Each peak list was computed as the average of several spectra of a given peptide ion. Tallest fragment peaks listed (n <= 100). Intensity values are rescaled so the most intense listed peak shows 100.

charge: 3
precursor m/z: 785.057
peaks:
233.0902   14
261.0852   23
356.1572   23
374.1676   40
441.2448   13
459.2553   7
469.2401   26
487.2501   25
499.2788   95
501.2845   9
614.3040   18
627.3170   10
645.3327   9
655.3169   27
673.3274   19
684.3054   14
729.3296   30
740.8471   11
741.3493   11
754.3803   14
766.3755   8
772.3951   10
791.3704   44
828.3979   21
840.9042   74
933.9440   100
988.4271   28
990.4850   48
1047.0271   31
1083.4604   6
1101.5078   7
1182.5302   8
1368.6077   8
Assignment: EMLLWVTLHEIC(cam)VDDPPTGK (confidence 99%)
Formula: C105H165N25O32S2 | Calculated mass: 2352.1494 Da
Annotation: 233.0902: a2, 261.0852: b2, 356.1572: b3-H2O, 374.1676: b3, 459.2553: a4, 469.2401: b4-H2O, 487.2501: b4, 499.2788: y5, 614.3040: y6, 645.3327: a5, 655.3169: b5-H2O, 673.3274: b5, 684.3054: y12++, 729.3296: y7, 740.8471: y13++, 741.3493: y13++ isotope, 754.3803: b6-H2O, 772.3951: b6, 791.3704: y14++, 828.3979: y8, 840.9042: y15++, 933.9440: y16++, 988.4271: y9, 990.4850: y17++, 1047.0271: y18++, 1101.5078: y10

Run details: The specimen is from Zea mays. Precursors were fragmented using CID.